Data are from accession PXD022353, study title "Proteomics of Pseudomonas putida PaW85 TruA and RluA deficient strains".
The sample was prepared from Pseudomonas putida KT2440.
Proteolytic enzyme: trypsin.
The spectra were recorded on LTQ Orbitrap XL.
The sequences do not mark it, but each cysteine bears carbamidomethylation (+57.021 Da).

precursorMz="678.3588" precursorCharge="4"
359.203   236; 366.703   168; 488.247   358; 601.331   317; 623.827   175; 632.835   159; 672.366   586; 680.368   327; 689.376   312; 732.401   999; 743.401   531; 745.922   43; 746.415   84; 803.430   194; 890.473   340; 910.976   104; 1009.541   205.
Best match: VLARPGHFMPASLIDSQFAALESPR
Confidence: fairly confident
Mods: none | Theoretical neutral mass: 2709.4061 Da | Mass error: +0.0 ppm | Explained intensity: 69% | Cleavages seen: 11 of 24 | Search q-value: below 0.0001 | Protein's organism: Pseudomonas putida
Fragment annotation:
* 672.366 = y6
* 743.401 = y7
* 488.247 = y4
* 890.473 = y8
* 601.331 = y5
* 689.376 = b13^2
* 359.203 = y3
* 1009.541 = b9
* 803.430 = b15^2
* 623.827 = b12-H2O^2
* 632.835 = b12^2
* 910.976 = b17^2
* 745.922 = b14^2